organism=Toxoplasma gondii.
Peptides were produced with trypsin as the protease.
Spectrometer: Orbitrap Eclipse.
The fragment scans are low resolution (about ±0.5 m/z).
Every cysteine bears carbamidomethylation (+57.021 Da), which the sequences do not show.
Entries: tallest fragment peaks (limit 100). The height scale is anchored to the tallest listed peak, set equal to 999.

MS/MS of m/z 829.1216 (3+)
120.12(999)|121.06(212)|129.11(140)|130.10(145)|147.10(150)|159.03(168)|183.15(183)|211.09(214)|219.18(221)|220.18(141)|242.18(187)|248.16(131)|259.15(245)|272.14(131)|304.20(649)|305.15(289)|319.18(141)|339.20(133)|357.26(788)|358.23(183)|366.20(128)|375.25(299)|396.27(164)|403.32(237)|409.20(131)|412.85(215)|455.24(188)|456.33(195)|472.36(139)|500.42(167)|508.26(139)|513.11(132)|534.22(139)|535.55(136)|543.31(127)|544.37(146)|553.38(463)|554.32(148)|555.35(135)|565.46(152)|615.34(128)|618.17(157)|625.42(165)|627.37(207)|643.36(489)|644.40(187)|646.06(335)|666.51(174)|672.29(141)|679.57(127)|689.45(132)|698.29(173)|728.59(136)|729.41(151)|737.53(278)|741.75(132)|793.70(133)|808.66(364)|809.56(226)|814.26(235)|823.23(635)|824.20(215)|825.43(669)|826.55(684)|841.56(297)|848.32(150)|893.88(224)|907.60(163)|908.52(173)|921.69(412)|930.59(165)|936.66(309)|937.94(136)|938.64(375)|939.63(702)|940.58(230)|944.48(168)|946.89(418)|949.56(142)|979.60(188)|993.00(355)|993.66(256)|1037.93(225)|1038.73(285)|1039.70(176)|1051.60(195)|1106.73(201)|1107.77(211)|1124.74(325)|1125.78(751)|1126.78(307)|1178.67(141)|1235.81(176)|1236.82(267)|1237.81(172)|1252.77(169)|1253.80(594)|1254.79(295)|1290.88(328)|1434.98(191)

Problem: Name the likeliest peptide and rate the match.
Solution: CSPQGLPTPLGSPSGLQAALPVPLK
Probability: 99%

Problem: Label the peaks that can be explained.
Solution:
y1-H2O	129.11
y1	147.10
b2	248.16
y3	357.26
y3 isotope	358.23
b4-H2O	455.24
y4	456.33
y5	553.38
y5 isotope	554.32
b6-H2O	625.42
b6	643.36
b6 isotope	644.40
y13(2+)	646.06
y6	666.51
y14(2+)	689.45
y7	737.53
y8	808.66
y8 isotope	809.56
b8	841.56
y9	936.66
b9	938.64
b10	1051.60
y11	1106.73
y13	1290.88
y15	1434.98

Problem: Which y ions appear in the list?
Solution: y1, y3, y4, y5, y6, y7, y8, y9, y11, y13, y14 and y15.

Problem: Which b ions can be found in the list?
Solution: b2, b6, b8, b9 and b10.

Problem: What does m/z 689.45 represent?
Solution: That's y14(2+) at m/z 689.45, in other words the last 14 residues (SPSGLQAALPVPLK), charge 2+.